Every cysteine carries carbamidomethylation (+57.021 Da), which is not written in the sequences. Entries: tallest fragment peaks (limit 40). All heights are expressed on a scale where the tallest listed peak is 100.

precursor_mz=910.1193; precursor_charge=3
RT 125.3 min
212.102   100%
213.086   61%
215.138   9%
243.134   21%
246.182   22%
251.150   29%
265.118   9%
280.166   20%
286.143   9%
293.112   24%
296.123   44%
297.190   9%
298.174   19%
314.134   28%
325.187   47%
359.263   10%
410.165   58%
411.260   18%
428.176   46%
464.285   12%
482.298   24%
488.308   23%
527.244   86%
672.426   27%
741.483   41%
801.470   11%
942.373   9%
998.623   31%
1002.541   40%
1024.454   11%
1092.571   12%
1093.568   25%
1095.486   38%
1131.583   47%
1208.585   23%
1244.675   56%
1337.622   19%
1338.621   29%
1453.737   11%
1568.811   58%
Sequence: (+26)-DATNVGDEGGFAPNILENSEALELVK (probable)
Error: +4.5 ppm
Backbone bonds with an ion: 13 of 25
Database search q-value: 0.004
Source protein: phosphopyruvate hydratase (ENO2, A0ABI7YLD6)
Order not fixed by the main ion series: D1-A2, G6-G10, F11-I15, N18-S19, A21-L22, V25-K26
Explained peaks:
* 212.102 = internal PN
* 213.086 = b2
* 215.138 = internal LE-CO
* 243.134 = internal LE
* 246.182 = y2
* 286.143 = a3
* 296.123 = b3-H2O
* 314.134 = b3
* 325.187 = internal PNI
* 359.263 = y3
* 410.165 = b4-H2O
* 428.176 = b4
* 488.308 = y4
* 527.244 = b5
* 672.426 = y6
* 801.470 = y7
* 942.373 = b10
* 1002.541 = y9
* 1131.583 = y10
* 1244.675 = y11

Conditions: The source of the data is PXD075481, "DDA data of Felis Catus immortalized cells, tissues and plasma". Sample from Felis catus. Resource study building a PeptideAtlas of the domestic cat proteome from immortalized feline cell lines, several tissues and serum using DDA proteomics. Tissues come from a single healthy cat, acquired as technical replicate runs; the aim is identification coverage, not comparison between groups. Experimental condition: material: brain tissue; health: healthy. enzyme=trypsin. Data were collected with HCD fragmentation on Q Exactive HF.